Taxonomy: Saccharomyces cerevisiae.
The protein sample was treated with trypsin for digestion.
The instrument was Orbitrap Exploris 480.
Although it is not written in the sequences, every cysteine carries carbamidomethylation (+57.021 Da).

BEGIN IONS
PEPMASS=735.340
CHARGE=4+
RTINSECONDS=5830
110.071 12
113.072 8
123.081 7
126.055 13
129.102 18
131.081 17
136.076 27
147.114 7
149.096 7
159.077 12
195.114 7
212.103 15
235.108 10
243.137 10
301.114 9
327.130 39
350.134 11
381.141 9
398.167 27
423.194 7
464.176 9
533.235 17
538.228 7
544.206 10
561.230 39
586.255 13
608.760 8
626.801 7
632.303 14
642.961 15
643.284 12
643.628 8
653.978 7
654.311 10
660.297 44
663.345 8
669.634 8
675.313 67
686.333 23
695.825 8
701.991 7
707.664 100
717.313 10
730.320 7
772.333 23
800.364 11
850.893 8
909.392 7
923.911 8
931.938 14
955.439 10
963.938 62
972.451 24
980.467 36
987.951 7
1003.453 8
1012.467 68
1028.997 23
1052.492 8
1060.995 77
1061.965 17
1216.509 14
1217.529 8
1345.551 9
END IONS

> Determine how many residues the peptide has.
Number of residues: 25.

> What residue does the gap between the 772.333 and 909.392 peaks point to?
Peak-to-peak difference 137.059; matches histidine (H), residue mass 137.059.

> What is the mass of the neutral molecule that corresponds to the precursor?
2937.331 Da; that is (m/z − 1.00728) times 4.

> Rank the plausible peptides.
GTPNDAYVPPPENKLEGSYHWYM[+15.9949]EK [very strong]

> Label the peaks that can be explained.
immonium H (110.071); y1-H2O (129.102); a2 (131.081); immonium Y (136.076); y1 (147.114); b2 (159.077); int. PP (195.114); int. PN (212.103); int. AY (235.108); int. NDA (301.114); int. PND (327.130); int. DAY (350.134); int. PNDA (398.167); y3 (423.194); int. NDAY (464.176); b6-H2O (538.228); int. PNDAY (561.230); y4 (586.255); y9++ (608.760); y15+++ (642.961); int. PNDAYV (660.297); int. PPPENK (663.345); y16+++ (675.313); y23++++ (695.825); y17+++ (707.664); y5 (772.333); b8-H2O (800.364); y13++ (850.893); y6 (909.392); y15-CH4SO++ (931.938); y15++ (963.938); y16-H2O++ (1003.453); b10 (1012.467); y17-CH4SO++ (1028.997); y17++ (1060.995); y9 (1216.509); y10 (1345.551)